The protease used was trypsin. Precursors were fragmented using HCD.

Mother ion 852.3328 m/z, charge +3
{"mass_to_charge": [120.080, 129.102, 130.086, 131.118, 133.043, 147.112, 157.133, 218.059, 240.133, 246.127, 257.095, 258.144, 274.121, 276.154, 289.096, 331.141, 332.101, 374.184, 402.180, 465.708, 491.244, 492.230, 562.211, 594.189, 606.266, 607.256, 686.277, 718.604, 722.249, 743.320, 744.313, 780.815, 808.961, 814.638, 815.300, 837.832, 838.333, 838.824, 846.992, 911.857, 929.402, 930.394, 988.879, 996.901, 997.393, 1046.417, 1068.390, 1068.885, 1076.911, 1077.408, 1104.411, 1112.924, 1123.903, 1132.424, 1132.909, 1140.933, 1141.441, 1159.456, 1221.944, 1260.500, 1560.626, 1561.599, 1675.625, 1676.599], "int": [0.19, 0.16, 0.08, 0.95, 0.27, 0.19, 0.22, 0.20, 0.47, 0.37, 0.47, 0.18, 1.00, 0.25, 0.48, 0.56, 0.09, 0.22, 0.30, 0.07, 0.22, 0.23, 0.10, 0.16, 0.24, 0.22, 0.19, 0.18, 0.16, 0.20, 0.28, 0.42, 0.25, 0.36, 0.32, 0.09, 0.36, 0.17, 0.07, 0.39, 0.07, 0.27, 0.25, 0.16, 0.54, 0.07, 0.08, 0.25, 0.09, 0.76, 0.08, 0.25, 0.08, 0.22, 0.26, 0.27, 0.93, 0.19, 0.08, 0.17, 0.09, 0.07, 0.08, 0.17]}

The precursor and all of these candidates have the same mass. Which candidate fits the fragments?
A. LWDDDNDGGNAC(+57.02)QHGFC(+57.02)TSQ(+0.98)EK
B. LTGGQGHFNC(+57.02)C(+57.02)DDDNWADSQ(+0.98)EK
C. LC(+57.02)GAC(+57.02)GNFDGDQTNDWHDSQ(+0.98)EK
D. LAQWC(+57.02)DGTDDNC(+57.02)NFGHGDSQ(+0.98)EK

The peptide is LC(+57.02)GAC(+57.02)GNFDGDQTNDWHDSQ(+0.98)EK (C). Count the b and y ions that match: 3 for A, 4 for B, 22 for C and 4 for D.

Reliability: 98%
Peak annotations: y1 at 147.112, y2 at 276.154, y4 at 492.230, y5 at 607.256, y6 at 744.313, y7 at 930.394, y7++ at 465.708, y9 at 1159.456, y10 at 1260.500, y13 at 1560.626, y13++ at 780.815, y14 at 1675.625, y14++ at 838.333, y15++ at 911.857, y17++ at 997.393, y18++ at 1077.408, y19++ at 1112.924, y20++ at 1141.441, y21+++ at 814.638, b2 at 274.121, b3 at 331.141, b4 at 402.180, b5 at 562.211, y1-H2O at 129.102, y1-NH3 at 130.086, y2-H2O at 258.144, y11-NH3++ at 686.277, y17-NH3++ at 988.879, y18-H2O++ at 1068.390, y18-NH3++ at 1068.885, y19-NH3++ at 1104.411, y20-H2O++ at 1132.424, y20-NH3++ at 1132.909, a2 at 246.127, a4 at 374.184, internal C(+57.02)G at 218.059, internal C(+57.02)GA at 289.096, internal C(+57.02)GN at 332.101, immonium F at 120.080, immonium C(cam) at 133.043